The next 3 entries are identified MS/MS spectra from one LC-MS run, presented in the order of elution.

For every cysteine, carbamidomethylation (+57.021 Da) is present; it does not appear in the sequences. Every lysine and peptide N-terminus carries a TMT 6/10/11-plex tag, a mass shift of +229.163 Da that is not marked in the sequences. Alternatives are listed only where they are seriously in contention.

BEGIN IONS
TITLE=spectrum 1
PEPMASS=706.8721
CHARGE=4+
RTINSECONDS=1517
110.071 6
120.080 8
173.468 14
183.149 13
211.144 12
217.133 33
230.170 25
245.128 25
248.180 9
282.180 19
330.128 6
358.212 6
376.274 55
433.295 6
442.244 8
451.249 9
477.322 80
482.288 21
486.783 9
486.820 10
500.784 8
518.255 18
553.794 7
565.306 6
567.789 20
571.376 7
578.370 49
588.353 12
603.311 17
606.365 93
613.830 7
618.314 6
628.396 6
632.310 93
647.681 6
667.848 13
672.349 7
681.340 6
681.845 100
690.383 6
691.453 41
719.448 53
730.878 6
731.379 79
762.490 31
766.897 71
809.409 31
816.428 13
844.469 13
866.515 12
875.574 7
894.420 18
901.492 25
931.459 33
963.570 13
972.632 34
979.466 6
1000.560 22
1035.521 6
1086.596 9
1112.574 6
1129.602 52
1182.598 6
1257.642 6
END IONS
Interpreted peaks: 376.27 -> y(1), 477.32 -> y(2), 606.37 -> y(3), 719.45 -> y(4), 866.52 -> y(5), 963.57 -> y(6), 482.29 -> y(6)^2+, 603.31 -> y(19)^4+, 672.35 -> b(4), 809.41 -> b(5), 518.26 -> b(7)^2+, 567.79 -> b(8)^2+, 632.31 -> b(9)^2+, 681.85 -> b(10)^2+, 731.38 -> b(11)^2+, 766.90 -> b(12)^2+, 816.43 -> b(13)^2+, 931.46 -> b(15)^2+, 588.35 -> y(3)-H2O, 217.13 -> internal PF-CO, 245.13 -> internal PF, 330.13 -> internal VN(+0.98)D, 358.21 -> internal PFI, 110.07 -> imm(H), 120.08 -> imm(F), 230.17 -> whole tag
Call: NAQEHPEVEVVAVN(+0.98)DPFIETK (prob. 95%)
Theoretical neutral mass: 2823.4696 Da | Matched intensity: 64% | Protein match: Glyceraldehyde-3-phosphate dehydrogenase (CTHT_0004880, G0RXZ8) | Residues the ladder does not order: N1-A2, Q3-E4, P6-E7, N14-D15

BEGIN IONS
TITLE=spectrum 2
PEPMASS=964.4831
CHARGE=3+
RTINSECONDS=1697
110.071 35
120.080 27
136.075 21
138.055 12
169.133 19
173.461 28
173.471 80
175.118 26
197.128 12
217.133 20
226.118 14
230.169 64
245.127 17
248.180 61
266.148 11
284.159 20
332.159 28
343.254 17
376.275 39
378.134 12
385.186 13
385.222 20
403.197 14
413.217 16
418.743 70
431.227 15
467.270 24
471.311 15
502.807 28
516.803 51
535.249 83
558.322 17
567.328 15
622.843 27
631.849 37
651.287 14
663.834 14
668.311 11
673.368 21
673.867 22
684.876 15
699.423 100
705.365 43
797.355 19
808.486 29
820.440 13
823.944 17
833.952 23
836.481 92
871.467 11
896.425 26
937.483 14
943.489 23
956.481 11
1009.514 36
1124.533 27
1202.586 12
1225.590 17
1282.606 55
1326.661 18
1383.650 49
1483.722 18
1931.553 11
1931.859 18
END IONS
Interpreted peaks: 175.12 -> y(1), 668.31 -> y(4), 797.36 -> y(5), 896.43 -> y(6), 1009.51 -> y(7), 1124.53 -> y(8), 1225.59 -> y(9), 1282.61 -> y(10), 1383.65 -> y(11), 343.25 -> b(1), 471.31 -> b(2), 699.42 -> b(4), 836.48 -> b(5), 418.74 -> b(5)^2+, 467.27 -> b(6)^2+, 516.80 -> b(7)^2+, 567.33 -> b(8)^2+, 631.85 -> b(9)^2+, 705.37 -> b(10)^2+, 651.29 -> y(4)-NH3, 558.32 -> b(8)-H2O^2+, 622.84 -> b(9)-H2O^2+, 808.49 -> a(5), 169.13 -> internal PV-CO, 197.13 -> internal PV, 378.13 -> internal TEM(+15.99), 110.07 -> imm(H), 120.08 -> imm(F), 230.17 -> whole tag
Call: LQVEHPVTEM(+15.99)VTGTDLVEW(+31.99)QFR (prob. 85%)
Theoretical neutral mass: 2890.4374 Da | Matched intensity: 55% | Protein match: Acetyl-CoA hydrolase (CTHT_0015140, G0S1X1) | Residues the ladder does not order: V3-E4, W19-F21

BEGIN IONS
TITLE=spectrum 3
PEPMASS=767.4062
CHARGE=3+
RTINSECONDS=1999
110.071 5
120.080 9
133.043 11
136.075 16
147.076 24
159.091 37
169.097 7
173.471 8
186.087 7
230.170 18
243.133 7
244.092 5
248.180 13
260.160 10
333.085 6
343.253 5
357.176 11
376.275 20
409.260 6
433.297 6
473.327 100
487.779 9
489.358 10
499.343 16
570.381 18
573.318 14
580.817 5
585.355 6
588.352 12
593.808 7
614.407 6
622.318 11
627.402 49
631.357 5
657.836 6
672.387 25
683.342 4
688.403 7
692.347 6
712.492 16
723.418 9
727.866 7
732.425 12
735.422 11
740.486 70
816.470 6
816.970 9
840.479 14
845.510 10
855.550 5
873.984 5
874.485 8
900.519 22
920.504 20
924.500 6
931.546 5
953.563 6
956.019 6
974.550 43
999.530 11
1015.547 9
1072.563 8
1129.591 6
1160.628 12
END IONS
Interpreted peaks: 147.08 -> y(1), 260.16 -> y(2), 343.25 -> b(1), 499.34 -> b(3), 570.38 -> b(4), 627.40 -> b(5), 740.49 -> b(6), 900.52 -> b(7), 1015.55 -> b(8), 1072.56 -> b(9), 1129.59 -> b(10), 243.13 -> y(2)-NH3, 357.18 -> y(3)-NH3, 712.49 -> a(6), 186.09 -> internal GGA, 333.09 -> internal CN(+0.98)G, 133.04 -> imm(C(cam)), 230.17 -> whole tag
Call: IGVAGICN(+0.98)GGGGASALVIENLQ (prob. 99%)
Theoretical neutral mass: 2299.2045 Da | Matched intensity: 35% | Protein match: acetyl-CoA C-acetyltransferase (CTHT_0054890, G0SBV1) | Residues the ladder does not order: G2-V3, G11-N20

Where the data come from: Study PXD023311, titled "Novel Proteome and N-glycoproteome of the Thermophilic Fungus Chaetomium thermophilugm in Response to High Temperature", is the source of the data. Sample organism: Thermochaetoides thermophila. Conditions of this sample: strain: CGMCC 3.17990; material: mycelium; medium: CCM medium; time: 3 days growth; temperature: 30, 50 and 55 °C mixed in one TMT set; fraction: 2. The peptides result from digestion with trypsin. The spectra come from Q Exactive Plus, and fragmentation was by HCD.